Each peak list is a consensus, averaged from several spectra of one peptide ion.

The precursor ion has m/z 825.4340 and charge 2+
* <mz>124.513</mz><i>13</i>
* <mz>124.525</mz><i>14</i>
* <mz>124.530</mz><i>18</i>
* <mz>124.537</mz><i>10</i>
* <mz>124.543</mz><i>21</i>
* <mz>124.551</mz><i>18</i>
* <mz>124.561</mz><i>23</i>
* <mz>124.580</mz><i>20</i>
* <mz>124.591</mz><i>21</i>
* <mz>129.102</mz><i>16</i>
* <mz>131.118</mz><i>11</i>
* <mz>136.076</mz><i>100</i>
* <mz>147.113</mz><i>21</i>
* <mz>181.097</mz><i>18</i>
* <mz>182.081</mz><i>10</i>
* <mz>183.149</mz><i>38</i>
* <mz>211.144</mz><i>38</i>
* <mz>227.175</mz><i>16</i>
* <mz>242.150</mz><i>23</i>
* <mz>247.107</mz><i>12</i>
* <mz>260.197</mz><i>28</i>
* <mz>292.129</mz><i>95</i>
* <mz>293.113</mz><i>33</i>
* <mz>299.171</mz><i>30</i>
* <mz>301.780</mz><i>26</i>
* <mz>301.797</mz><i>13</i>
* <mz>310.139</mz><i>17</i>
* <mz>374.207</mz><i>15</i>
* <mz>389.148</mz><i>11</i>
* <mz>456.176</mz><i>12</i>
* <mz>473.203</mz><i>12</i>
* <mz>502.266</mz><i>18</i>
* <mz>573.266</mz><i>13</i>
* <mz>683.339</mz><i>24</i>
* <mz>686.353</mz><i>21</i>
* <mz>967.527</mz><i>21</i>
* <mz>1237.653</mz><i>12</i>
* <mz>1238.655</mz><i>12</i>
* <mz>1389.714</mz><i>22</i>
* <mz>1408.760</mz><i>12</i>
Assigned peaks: y1 +Y (182.081); y2 +Q (310.139); y3 +Y (473.203); y5 +PI (683.339); b2 +IL (227.175); b6 (686.353); b9 +PIA (967.527); y2-H2O (292.129); y2-NH3 (293.113); y3-NH3 (456.176); int(PIY) (374.207); int(MEQ) (389.148); int(PIYQ) (502.266); imm. Y (136.076)
Putative peptide: ILMEQAPIAPIYQY, 0.90
PTMs: none
Formula: C78H120N16O21S
Calculated mass: 1648.8535 Da
Matched intensity: 44%
Bond coverage: 6 of 13
Protein match: Periplasmic murein peptide-binding protein MppA (mppA, P77348)
Order taken from the database: M3-A6, P7-A9, P10-I11

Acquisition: Derived from Escherichia coli. The technique used to fragment the peptides was HCD.